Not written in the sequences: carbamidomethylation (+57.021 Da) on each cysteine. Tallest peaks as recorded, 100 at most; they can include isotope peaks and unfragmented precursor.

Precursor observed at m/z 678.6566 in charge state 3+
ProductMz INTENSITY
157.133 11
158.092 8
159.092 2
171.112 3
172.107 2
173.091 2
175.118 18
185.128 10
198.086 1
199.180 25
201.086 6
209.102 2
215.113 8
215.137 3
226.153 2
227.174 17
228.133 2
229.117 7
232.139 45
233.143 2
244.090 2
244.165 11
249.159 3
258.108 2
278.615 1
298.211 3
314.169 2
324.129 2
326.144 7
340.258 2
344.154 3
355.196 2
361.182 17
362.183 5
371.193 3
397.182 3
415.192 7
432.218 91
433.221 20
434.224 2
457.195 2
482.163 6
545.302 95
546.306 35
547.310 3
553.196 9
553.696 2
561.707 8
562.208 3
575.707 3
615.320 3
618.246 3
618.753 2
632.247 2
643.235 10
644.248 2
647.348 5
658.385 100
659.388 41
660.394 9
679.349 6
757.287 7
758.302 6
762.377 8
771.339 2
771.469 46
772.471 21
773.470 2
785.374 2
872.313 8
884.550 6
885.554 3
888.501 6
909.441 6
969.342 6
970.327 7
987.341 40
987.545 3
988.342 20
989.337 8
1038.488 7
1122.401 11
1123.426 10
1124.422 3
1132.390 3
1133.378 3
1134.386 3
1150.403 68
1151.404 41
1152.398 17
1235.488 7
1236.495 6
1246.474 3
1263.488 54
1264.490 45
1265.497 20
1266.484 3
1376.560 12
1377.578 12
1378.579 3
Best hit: DGFDAHNDDYLILLAEGR (0.99)
Mods: none
Theoretical neutral mass: 2032.9490 Da
Mass error: -0.5 ppm
Intensity explained: 85%
Bonds covered: 11 of 17
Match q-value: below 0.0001
Protein: Adenosylhomocysteinase (ahcY, Q9I685)
Order not fixed by the main ion series: D1-N7
Marked peaks:
m/z 175.12: y1+
m/z 232.14: y2+
m/z 361.18: y3+
m/z 432.22: y4+
m/z 545.30: y5+
m/z 658.39: y6+
m/z 771.47: y7+
m/z 884.55: y8+
m/z 757.29: b7+
m/z 872.31: b8+
m/z 987.34: b9+
m/z 1150.40: b10+
m/z 575.71: b10++
m/z 1263.49: b11+
m/z 632.25: b11++
m/z 1376.56: b12+
m/z 158.09: y1-NH3+
m/z 215.11: y2-NH3+
m/z 344.15: y3-NH3+
m/z 415.19: y4-NH3+
m/z 1132.39: b10-H2O+
m/z 1133.38: b10-NH3+
m/z 1122.40: a10+
m/z 1235.49: a11+
m/z 157.13: LA-CO internal
m/z 173.09: AE-CO internal
m/z 185.13: LA internal
m/z 199.18: LI-CO internal
m/z 201.09: AE internal
m/z 209.10: AH internal
m/z 227.17: LI internal
m/z 258.11: AEG internal
m/z 298.21: LLA internal
m/z 314.17: LAE internal
m/z 324.13: DAH internal
m/z 340.26: LIL internal
m/z 371.19: LAEG internal
m/z 482.16: HNDD internal
m/z 233.14: y2+ isotope
m/z 362.18: y3+ isotope
m/z 433.22: y4+ isotope
m/z 434.22: y4+ 2nd isotope
m/z 546.31: y5+ isotope
m/z 547.31: y5+ 2nd isotope
m/z 659.39: y6+ isotope
m/z 660.39: y6+ 2nd isotope
m/z 772.47: y7+ isotope
m/z 773.47: y7+ 2nd isotope
m/z 885.55: y8+ isotope
m/z 988.34: b9+ isotope
m/z 989.34: b9+ 2nd isotope
m/z 1134.39: b10-NH3+ isotope
m/z 1151.40: b10+ isotope
m/z 1152.40: b10+ 2nd isotope
m/z 1236.50: a11+ isotope
m/z 1264.49: b11+ isotope
m/z 1265.50: b11+ 2nd isotope

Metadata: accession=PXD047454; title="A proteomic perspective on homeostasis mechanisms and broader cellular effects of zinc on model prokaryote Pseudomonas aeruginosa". The sample was taken from Pseudomonas aeruginosa PAO1. Conditions of this sample: material: cells; medium: M9 minimal medium; time: 16 h (mid-log phase). Protein cleavage by trypsin. For these measurements the instrument was Q Exactive.